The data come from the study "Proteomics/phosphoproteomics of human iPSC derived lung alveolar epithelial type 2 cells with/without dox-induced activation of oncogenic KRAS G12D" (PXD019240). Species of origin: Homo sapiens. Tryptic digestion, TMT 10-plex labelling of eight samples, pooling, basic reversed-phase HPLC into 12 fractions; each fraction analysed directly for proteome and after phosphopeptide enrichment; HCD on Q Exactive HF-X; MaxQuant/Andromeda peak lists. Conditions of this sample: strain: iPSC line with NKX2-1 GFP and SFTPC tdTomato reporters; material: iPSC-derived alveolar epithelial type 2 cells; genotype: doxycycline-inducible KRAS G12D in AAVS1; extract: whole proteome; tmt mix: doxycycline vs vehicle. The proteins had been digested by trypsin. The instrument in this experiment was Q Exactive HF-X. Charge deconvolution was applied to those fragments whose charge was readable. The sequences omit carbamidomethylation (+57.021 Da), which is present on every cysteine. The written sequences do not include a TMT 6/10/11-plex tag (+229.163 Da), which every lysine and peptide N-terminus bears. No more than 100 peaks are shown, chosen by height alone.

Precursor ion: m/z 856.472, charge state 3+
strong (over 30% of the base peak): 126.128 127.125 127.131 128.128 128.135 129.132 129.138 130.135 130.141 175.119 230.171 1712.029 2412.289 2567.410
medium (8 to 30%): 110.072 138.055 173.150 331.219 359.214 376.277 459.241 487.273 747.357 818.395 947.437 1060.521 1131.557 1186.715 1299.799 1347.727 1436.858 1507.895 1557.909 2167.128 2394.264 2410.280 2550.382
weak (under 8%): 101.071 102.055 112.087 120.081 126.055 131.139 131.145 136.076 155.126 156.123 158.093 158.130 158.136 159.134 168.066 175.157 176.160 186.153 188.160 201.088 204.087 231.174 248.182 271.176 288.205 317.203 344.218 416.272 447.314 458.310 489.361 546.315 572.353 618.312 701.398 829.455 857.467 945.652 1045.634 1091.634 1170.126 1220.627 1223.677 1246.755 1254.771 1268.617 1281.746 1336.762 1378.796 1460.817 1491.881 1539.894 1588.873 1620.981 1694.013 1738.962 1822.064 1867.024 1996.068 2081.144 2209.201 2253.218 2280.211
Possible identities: {"EQMEAEIAHLKQENGILR": "confident"}
Modified residues: only the fixed ones | Elemental formula: C105[13C]8H189N29[15N]2O34S | Calculated mass: 2566.3943 Da | Explained intensity: 75% | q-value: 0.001 | Source protein: Kinectin (KTN1, Q86UP2) | Protein's organism: Homo sapiens | Measured neutral mass: 2566.394 Da
Matched peaks:
  127.131 reporter
  129.132 reporter
  126.128 reporter
  128.128 reporter
  2567.410 parent
  127.125 reporter
  230.171 tag ion
  130.141 reporter
  130.135 reporter
  129.138 reporter
  128.135 reporter
  175.119 y1
  110.072 H immonium
  947.437 b6
  359.214 b1
  1436.858 y10
  1299.799 y9
  1131.557 b8
  1507.895 y11
  487.273 b2
  747.357 b4
  1060.521 b7
  1186.715 y8
  818.395 b5
  2167.128 b15
  331.219 a1
  231.174 tag ion M+1
  572.353 y5
  829.455 y7
  618.312 b3
  1620.981 y12
  1268.617 b9
  288.205 y2
  102.055 E immonium
  158.093 y1-NH3
  131.139 reporter
  701.398 y6
  2280.211 b16
  2209.201 y17
  1738.962 b11
  101.071 Q immonium
  131.145 reporter
  2081.144 y16
  1867.024 b12
  112.087 R-NH3 immonium
  1996.068 b13
  458.310 y4
  271.176 y2-NH3